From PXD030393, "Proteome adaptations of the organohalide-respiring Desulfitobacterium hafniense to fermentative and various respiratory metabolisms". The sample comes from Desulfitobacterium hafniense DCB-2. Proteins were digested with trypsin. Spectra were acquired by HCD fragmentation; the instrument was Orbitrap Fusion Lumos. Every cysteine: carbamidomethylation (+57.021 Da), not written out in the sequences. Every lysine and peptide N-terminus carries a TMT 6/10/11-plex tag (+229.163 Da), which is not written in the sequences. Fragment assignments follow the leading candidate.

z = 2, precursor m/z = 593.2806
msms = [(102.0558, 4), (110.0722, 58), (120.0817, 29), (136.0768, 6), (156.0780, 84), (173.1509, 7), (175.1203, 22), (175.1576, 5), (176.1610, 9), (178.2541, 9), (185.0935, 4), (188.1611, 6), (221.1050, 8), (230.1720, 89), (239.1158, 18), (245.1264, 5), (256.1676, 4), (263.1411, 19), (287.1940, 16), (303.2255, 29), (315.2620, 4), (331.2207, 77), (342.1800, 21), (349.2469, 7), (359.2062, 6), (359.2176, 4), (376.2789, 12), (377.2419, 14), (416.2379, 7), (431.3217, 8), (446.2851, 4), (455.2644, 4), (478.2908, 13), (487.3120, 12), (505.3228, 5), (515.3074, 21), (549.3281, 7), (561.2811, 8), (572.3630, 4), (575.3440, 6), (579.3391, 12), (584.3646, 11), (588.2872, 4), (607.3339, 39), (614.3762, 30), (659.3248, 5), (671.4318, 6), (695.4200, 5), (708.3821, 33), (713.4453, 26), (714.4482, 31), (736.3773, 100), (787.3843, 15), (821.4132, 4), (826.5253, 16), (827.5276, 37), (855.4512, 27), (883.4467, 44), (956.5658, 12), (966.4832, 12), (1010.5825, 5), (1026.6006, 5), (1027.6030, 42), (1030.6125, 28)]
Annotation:
156.0780 → y1 +H
377.2419 → b1 +F
478.2908 → b2 +T
607.3339 → b3 +E
736.3773 → b4 +E
883.4467 → b5 +F
239.1158 → y2-CH4SO
966.4832 → b6-CH4SO
349.2469 → a1
579.3391 → a3
708.3821 → a4
855.4512 → a5
561.2811 → p-CH4SO 2+
102.0558 → imm(E)
110.0722 → imm(H)
120.0817 → imm(F)
230.1720 → intact tag
Peptide: FTEEFM[+15.9949]H - very high, 99%
Calculated monoisotopic mass: 1184.5375 Da
Explained intensity: 48%
Cleavages seen: 6 of 6
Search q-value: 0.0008
Source protein: Polynucleotide adenylyltransferase region (Dhaf_3428, B8FPL4)
Location: 655-661
Organism: Desulfitobacterium hafniense